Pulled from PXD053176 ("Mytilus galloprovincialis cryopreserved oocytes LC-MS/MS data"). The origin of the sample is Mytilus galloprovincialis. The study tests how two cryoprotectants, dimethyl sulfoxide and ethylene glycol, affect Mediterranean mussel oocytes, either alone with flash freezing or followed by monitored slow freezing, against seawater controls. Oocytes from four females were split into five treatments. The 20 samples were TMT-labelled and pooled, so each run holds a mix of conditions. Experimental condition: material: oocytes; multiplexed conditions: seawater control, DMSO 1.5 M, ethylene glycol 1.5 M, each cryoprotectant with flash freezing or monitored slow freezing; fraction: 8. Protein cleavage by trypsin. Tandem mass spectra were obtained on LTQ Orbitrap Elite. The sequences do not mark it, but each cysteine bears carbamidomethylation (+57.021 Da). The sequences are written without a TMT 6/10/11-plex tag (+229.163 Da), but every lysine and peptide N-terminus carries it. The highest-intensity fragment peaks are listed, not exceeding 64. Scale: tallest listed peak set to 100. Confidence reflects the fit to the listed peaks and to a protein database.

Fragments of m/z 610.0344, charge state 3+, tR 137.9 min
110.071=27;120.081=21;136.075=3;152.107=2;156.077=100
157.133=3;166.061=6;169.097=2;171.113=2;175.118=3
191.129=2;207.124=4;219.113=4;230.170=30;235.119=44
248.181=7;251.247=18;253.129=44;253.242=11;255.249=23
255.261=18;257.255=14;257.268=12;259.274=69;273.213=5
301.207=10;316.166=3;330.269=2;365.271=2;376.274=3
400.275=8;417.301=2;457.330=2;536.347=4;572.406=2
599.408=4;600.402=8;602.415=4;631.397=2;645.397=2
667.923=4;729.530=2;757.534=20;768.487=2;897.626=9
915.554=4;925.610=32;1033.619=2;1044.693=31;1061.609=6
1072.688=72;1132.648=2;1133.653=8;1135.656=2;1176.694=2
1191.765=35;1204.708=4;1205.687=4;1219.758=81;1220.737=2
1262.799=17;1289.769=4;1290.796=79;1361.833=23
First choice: AVKPAFFAALTPH
Certainty: 0.99
Modifications: only the fixed ones | Calculated monoisotopic mass: 1827.0813 Da | Share of listed intensity explained: 67% | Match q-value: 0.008 | From protein: C1q domain-containing protein (MGAL_10B044812, A0A8B6FP60) | Residues: 45-57 | Protein's organism: Mytilus galloprovincialis | Peptide ends: one end was not made by the enzyme
Annotated peaks: 156.08 [y1+], 1219.76 [b7+], 1290.80 [b8+], 1072.69 [b6+], 253.13 [y2+], 235.12 [y2-H2O+], 1191.77 [a7+], 1044.69 [a6+], 230.17 [whole tag], 110.07 [immonium H], 1361.83 [b9+], 120.08 [immonium F], 757.53 [b3+], 1262.80 [a8+], 301.21 [b1+], 400.28 [b2+], 273.21 [a1+], 219.11 [AF internal], 316.17 [PAF internal], 169.10 [PA internal], 457.33 [VK internal]